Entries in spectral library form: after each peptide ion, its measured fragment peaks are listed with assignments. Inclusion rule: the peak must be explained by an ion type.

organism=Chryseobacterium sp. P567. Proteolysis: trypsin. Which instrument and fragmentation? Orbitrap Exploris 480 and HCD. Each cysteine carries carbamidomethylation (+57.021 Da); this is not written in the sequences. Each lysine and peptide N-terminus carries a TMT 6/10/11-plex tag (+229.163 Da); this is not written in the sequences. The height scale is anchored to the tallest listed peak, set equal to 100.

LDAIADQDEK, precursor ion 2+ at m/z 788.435
1) 216.098|4 <internal DQ-CO>
2) 230.170|100 <tag ion>
3) 244.092|2 <internal DQ>
4) 315.259|20 <a1+>
5) 343.254|27 <b1+>
6) 376.276|38 <y1+>
7) 458.281|88 <b2+>
8) 487.308|6 <y2-H2O+>
9) 501.323|7 <a3+>
10) 505.318|73 <y2+>
11) 529.318|51 <b3+>
12) 614.409|12 <a4+>
13) 620.345|14 <y3+>
14) 642.402|44 <b4+>
15) 713.439|21 <b5+>
16) 730.392|7 <y4-H2O+>
17) 731.376|8 <y4-NH3+>
18) 748.403|50 <y4+>
19) 779.429|20 <p-H2O++>
20) 828.465|65 <b6+>
21) 863.429|24 <y5+>
22) 934.467|49 <y6+>
23) 956.522|9 <b7+>
24) 1047.551|16 <y7+>
25) 1071.551|43 <b8+>
26) 1118.588|42 <y8+>
27) 1200.594|12 <b9+>
28) 1215.605|2 <y9-H2O+>
29) 1216.594|3 <y9-NH3+>
30) 1233.615|29 <y9+>
Certainty: 99%

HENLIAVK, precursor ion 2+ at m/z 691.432
1) 110.071|3 <H immonium>
2) 230.170|100 <tag ion>
3) 339.234|16 <a1+>
4) 357.178|3 <internal ENL>
5) 362.203|4 <b4++>
6) 367.229|48 <b1+>
7) 376.275|62 <y1+>
8) 412.256|2 <internal NLIA>
9) 468.277|8 <a2+>
10) 475.344|29 <y2+>
11) 496.271|33 <b2+>
12) 546.381|64 <y3+>
13) 582.320|4 <a3+>
14) 610.314|36 <b3+>
15) 659.465|39 <y4+>
16) 682.427|9 <p-H2O++>
17) 682.919|22 <p-NH3++>
18) 695.403|23 <a4+>
19) 723.398|48 <b4+>
20) 772.548|17 <y5+>
21) 808.486|8 <a5+>
22) 836.481|44 <b5+>
23) 869.568|4 <y6-NH3+>
24) 886.590|29 <y6+>
25) 907.518|40 <b6+>
26) 978.594|3 <a7+>
27) 997.622|4 <y7-H2O+>
28) 998.610|2 <y7-NH3+>
29) 1006.587|27 <b7+>
30) 1015.632|35 <y7+>
Certainty: 99%

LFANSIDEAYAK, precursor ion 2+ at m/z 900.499
1) 120.081|2 <F immonium>
2) 136.075|5 <Y immonium>
3) 230.170|100 <tag ion>
4) 315.259|31 <a1+>
5) 316.115|2 <internal DEA>
6) 343.254|59 <b1+>
7) 376.276|44 <y1+>
8) 447.313|35 <y2+>
9) 462.328|9 <a2+>
10) 490.323|42 <b2+>
11) 533.365|8 <a3+>
12) 561.360|27 <b3+>
13) 610.376|30 <y3+>
14) 647.407|5 <a4+>
15) 675.402|28 <b4+>
16) 681.413|29 <y4+>
17) 734.439|8 <a5+>
18) 744.425|4 <b5-H2O+>
19) 762.435|26 <b5+>
20) 792.444|6 <y5-H2O+>
21) 810.455|39 <y5+>
22) 847.523|6 <a6+>
23) 857.505|4 <b6-H2O+>
24) 875.518|14 <b6+>
25) 891.495|15 <p-H2O++>
26) 891.988|25 <p-NH3++>
27) 908.453|2 <y6-NH3+>
28) 925.482|30 <y6+>
29) 973.520|3 <b7-NH3+>
30) 990.545|42 <b7+>
31) 1038.566|12 <y7+>
32) 1091.592|4 <a8+>
33) 1119.588|27 <b8+>
34) 1125.599|17 <y8+>
35) 1162.635|3 <a9+>
36) 1173.602|2 <b9-NH3+>
37) 1190.625|25 <b9+>
38) 1222.616|3 <y9-NH3+>
39) 1239.641|19 <y9+>
40) 1310.679|21 <y10+>
41) 1325.697|5 <a10+>
42) 1353.688|16 <b10+>
43) 1424.727|11 <b11+>
44) 1440.718|2 <y11-NH3+>
45) 1457.747|28 <y11+>
Certainty: 99%

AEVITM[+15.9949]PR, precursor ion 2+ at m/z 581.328
1) 175.119|2 <y1+>
2) 230.170|6 <tag ion>
3) 255.145|8 <y2-NH3+>
4) 272.172|3 <y2+>
5) 273.213|2 <a1+>
6) 301.208|2 <b1+>
7) 402.256|1 <a2+>
8) 430.250|4 <b2+>
9) 501.324|4 <a3+>
10) 529.318|6 <b3+>
11) 549.329|100 <p-CH4SO++>
12) 572.323|2 <p-H2O++>
13) 642.402|5 <b4+>
14) 668.408|2 <y6-CH4SO+>
15) 715.456|1 <a5+>
16) 725.438|3 <b5-H2O+>
17) 743.450|5 <b5+>
18) 797.451|2 <y7-CH4SO+>
19) 826.487|2 <b6-CH4SO+>
Certainty: 99%